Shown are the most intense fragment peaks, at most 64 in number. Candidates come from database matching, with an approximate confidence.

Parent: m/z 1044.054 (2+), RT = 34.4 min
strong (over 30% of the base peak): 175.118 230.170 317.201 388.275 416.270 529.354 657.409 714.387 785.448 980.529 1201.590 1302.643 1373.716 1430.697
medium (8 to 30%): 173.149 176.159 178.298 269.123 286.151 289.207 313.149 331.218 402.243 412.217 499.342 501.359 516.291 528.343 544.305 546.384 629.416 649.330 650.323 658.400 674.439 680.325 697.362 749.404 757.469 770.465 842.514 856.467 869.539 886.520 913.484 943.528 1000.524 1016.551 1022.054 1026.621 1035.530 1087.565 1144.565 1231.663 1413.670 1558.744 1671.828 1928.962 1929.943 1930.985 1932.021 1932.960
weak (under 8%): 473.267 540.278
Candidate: [TMT6plex]-SVLQQTGGSSGAAPTNVQR (99%)
PTMs: a TMT 6/10/11-plex tag on the N-terminus
Calculated mass: 2086.0970 Da
Bonds covered: 15 of 18
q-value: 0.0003
Species: Mus musculus
Cleavage: one end was not made by the enzyme
Order not fixed by the main ion series: P14-T15, V17-Q18
Peaks accounted for: y1 (175.118); cleaved tag (230.170); y2-17 (286.151); a1 (289.207); int PTN (313.149); b1 (317.201); a2 (388.275); y3 (402.243); int PTNV (412.217); b2 (416.270); a3 (501.359); y4 (516.291); b3 (529.354); int PTNVQ (540.278); a4 (629.416); b4 (657.409); y6-17 (697.362); y6 (714.387); y8 (856.467); b6 (886.520); y9 (913.484); b7 (943.528); y10 (1000.524); p-17^2+ (1035.530); y11 (1087.565); y12 (1144.565); y13 (1201.590); b11 (1231.663); y14 (1302.643); b13 (1373.716); y15-17 (1413.670); y15 (1430.697); y16 (1558.744); y17 (1671.828)

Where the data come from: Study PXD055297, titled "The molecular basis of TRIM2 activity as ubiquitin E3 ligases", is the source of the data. Organisms in this study: Homo sapiens and Mus musculus. Recorded for this sample: method: TMT isobaric labelling, high pH reversed-phase fractionation, nanoLC-MS/MS DDA; fraction: fraction 10. The protease used was trypsin. The technique used to fragment the peptides was HCD.